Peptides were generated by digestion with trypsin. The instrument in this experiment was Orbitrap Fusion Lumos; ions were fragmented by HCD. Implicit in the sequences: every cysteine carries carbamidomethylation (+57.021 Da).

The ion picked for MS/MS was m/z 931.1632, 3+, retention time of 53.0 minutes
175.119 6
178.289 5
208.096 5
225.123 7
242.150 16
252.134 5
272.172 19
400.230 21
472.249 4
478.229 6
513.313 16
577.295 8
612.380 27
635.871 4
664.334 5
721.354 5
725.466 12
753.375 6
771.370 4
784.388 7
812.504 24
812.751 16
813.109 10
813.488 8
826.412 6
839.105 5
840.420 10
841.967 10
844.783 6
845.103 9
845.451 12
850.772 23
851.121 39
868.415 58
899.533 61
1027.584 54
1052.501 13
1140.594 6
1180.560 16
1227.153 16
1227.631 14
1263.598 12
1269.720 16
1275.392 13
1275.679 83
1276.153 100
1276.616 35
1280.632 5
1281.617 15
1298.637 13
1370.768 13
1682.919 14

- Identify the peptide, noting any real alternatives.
  1. LQPPGPEVSGFPSQTK(+114.04)QSSIVIQPR (99%)

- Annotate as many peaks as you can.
  - 175.119: y1
- 225.123: b2-NH3
- 242.150: b2
- 252.134: internal PPG
- 272.172: y2
- 400.230: y3
- 472.249: internal QTK(+114.04)
- 478.229: internal PPGPE
- 513.313: y4
- 577.295: internal PPGPEV
- 612.380: y5
- 725.466: y6
- 812.504: y7
- 841.967: y14++
- 899.533: y8
- 1027.584: y9
- 1227.153: y22++
- 1269.720: y10
- 1275.679: y23++
- 1276.616: b13-NH3
- 1370.768: y11
- 1682.919: y14

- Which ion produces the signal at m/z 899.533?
  The ion at m/z 899.533 is y8, corresponding to the last 8 residues (SSIVIQPR), charge 1+.

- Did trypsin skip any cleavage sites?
  Count: 0.

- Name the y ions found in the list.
  y1, y2, y3, y4, y5, y6, y7, y8, y9, y10, y11, y14, y22 and y23.